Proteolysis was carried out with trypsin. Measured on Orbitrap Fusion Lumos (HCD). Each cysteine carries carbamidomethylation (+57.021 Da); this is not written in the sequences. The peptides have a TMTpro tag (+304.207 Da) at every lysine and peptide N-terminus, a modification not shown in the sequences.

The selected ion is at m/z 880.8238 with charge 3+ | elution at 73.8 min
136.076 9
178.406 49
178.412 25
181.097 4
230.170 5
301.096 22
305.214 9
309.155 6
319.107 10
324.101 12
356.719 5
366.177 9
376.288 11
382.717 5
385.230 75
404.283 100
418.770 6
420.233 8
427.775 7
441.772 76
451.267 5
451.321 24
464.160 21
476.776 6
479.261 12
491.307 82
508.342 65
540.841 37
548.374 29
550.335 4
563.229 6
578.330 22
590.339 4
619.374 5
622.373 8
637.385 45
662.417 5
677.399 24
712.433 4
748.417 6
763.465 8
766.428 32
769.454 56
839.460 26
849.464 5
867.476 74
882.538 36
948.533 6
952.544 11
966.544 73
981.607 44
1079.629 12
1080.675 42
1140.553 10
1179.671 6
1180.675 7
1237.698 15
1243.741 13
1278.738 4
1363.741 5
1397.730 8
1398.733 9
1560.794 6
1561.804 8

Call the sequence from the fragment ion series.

Precursor (3+) at m/z 880.8238: neutral mass 2639.450 Da.

Reading from the C-terminal end, the y series starts at water plus a proton (19.018):
y1 451.321: +432.303 = K(+304.21)
y2 508.342: +57.021 = G
y3 637.385: +129.043 = E
y4 766.428: +129.043 = E
y5 867.476: +101.048 = T
y6 966.544: +99.068 = V
y7 1079.629: +113.085 = L/I
y8 1180.675: +101.046 = T
y9 1237.698: +57.023 = G
y10 1397.730: +160.032 = C(+57.02)
y11 1560.794: +163.064 = Y
Last y -> MH+ (whole peptide): 1079.66 = unidentified residues

The b series goes from the N-terminus, and its starting value is a proton (1.007):
b1 404.283: +403.276 = V with the terminal +304.21
b? 712.433: +308.150 = unidentified residues
b? 769.454: +57.021 = G
b? 882.538: +113.084 = L/I
b? 981.607: +99.069 = V
b? 1080.675: +99.068 = V
b? 1243.741: +163.066 = Y

Sequence with mass gaps: V<gap 308.150>GLVVYCGTLVTEEGK. L = Leu or Ile.

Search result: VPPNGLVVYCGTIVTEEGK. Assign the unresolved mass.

PPN accounts for the 308.150 gap (calc. 308.148).
Whole peptide: calculated 2639.449 Da, measured 2639.450.

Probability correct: 0.99
Peaks accounted for: Imm-Y at 136.076 | int CGT-H2O at 301.096 | intact tag at 305.214 | int PPN at 309.155 | int CGT at 319.107 | int YC at 324.101 | int PPNG at 366.177 | a1 at 376.288 | b1 at 404.283 | y1 at 451.321 | int PPNGL at 479.261 | y2 at 508.342 | int PPNGLV at 578.330 | y3-H2O at 619.374 | y3 at 637.385 | b4 at 712.433 | y4-H2O at 748.417 | y4 at 766.428 | b5 at 769.454 | y5-H2O at 849.464 | y5 at 867.476 | b6 at 882.538 | y6-H2O at 948.533 | y6 at 966.544 | b7 at 981.607 | y7 at 1079.629 | b8 at 1080.675 | y8 at 1180.675 | y9 at 1237.698 | b9 at 1243.741 | y10 at 1397.730 | y10 M+1 at 1398.733 | y11 at 1560.794 | y11 M+1 at 1561.804